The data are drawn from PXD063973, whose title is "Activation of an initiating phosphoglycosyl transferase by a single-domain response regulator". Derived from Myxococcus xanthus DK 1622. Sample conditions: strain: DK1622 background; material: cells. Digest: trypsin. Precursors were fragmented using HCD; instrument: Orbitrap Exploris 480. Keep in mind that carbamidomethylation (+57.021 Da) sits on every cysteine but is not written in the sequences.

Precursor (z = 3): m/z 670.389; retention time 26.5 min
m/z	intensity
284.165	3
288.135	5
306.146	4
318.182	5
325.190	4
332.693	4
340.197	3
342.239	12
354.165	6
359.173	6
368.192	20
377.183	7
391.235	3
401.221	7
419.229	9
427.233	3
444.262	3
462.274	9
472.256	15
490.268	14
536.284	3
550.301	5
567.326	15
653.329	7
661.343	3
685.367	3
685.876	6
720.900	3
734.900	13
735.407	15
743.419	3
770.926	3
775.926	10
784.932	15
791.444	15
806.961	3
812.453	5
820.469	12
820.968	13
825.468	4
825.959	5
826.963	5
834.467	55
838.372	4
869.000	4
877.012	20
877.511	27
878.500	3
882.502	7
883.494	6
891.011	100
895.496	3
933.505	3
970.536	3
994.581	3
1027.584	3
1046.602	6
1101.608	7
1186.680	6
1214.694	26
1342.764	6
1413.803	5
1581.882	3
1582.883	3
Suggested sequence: KAPAAQPAPGVRPEPTVLPL
P(correct): 90%
Modified residues: none
Chemical formula: C92H153N25O25
Monoisotopic mass: 2008.1469 Da
Share of listed intensity explained: 44%
Bond coverage: 6 of 19
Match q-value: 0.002
Protein match: Acetyltransferase component of pyruvate dehydrogenase complex (pdhC, Q1D8Y6)
Cleavage: one end was not made by the enzyme
Order taken from the database: K1-Q6, A8-E14, P15-T16, P19-L20
Explained peaks:
342.239	y(3)
567.326	b(6)
284.165	b(6)^2
332.693	b(7)^2
685.876	b(14)^2
784.932	b(16)^2
834.467	b(17)^2
891.011	b(18)^2
550.301	b(6)-NH3
775.926	b(16)-H2O^2
825.468	b(17)-H2O^2
825.959	b(17)-NH3^2
882.502	b(18)-NH3^2
325.190	int(APGV)
368.192	int(PAAQ)
536.284	int(PAAQPA)